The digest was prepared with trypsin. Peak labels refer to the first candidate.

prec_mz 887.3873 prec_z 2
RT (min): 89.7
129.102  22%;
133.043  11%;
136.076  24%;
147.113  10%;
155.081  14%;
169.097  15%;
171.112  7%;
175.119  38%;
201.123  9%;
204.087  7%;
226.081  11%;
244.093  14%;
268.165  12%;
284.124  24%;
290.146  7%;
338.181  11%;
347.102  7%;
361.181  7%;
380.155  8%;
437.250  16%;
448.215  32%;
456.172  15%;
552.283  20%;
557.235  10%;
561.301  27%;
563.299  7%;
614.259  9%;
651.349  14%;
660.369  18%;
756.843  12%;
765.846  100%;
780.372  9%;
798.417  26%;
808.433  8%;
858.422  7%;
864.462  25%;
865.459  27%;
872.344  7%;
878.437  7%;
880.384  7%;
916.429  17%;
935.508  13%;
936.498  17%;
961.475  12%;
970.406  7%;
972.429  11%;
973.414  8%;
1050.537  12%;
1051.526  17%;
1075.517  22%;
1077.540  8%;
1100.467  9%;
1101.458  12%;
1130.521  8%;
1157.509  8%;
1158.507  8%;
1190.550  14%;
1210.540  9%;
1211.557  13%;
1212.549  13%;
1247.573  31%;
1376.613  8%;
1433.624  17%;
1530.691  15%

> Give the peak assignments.
y1 175.119
y2 338.181
y3 437.250
y4 552.283
y5 651.349
y6 798.417
y7 961.475
y8 1075.517
y9 1190.550
y10 1247.573
y11 1376.613
y12 1433.624
y13 1530.691
y13^2+ 765.846
b2 244.093
y13-H2O^2+ 756.843
b2-H2O 226.081
b4-H2O 380.155
int. PG 155.081
int. PGE 284.124
int. PGEGD 456.172
Y immonium 136.076

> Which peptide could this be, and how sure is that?
ENPGEGDNYFVDVYR (very strong, 99%)

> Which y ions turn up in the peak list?
y1, y2, y3, y4, y5, y6, y7, y8, y9, y10, y11, y12 and y13.